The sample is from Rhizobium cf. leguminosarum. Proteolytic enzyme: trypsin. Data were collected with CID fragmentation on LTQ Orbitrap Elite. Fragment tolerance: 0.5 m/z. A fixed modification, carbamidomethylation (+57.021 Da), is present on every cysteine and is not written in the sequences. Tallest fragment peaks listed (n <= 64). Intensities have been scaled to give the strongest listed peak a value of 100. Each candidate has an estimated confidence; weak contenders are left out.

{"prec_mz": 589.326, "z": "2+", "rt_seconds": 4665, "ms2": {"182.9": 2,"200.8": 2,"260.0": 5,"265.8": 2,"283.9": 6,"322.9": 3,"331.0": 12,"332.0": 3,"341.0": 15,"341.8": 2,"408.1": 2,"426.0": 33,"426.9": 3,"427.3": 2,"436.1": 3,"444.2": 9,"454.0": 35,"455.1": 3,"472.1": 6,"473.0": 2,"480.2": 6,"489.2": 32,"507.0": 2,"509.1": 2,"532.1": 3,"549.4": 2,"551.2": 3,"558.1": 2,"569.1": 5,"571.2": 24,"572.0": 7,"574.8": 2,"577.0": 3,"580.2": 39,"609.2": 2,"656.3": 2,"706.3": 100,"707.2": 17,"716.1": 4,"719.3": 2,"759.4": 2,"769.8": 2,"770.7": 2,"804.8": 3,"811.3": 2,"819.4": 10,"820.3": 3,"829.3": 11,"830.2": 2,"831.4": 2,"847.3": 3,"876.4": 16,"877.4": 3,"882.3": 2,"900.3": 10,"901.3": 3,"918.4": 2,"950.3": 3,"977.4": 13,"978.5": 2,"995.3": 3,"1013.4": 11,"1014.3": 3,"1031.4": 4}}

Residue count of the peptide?
Number of residues: 11.

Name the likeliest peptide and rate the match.
EATGIDFLAIK [99%]

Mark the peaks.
[(260.0, "y2"), (283.9, "b3-H2O"), (331.0, "y3 or a4"), (341.0, "b4-H2O"), (426.0, "y4-H2O"), (426.9, "y4-H2O 13C"), (444.2, "y4"), (454.0, "b5-H2O"), (455.1, "b5-H2O 13C"), (472.1, "b5"), (473.0, "b5 13C"), (489.2, "y9^2"), (569.1, "b6-H2O"), (580.2, "p-H2O^2"), (706.3, "y6"), (707.2, "y6 13C"), (716.1, "b7-H2O"), (819.4, "y7"), (820.3, "y7 13C"), (829.3, "b8-H2O"), (830.2, "b8-H2O 13C"), (847.3, "b8"), (876.4, "y8"), (877.4, "y8 13C"), (900.3, "b9-H2O"), (901.3, "b9-H2O 13C"), (918.4, "b9"), (977.4, "y9"), (978.5, "y9 13C"), (1013.4, "b10-H2O"), (1014.3, "b10-H2O 13C"), (1031.4, "b10")]

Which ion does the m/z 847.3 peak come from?
It is b8 at m/z 847.3: the first 8 residues (EATGIDFL), charge 1+.

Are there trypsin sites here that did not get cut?
Zero missed sites.

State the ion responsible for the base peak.
The peak at m/z 706.3 comes from y6, that is, the last 6 residues (DFLAIK), charge 1+.

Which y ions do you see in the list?
y2, y4, y6, y7, y8 and y9.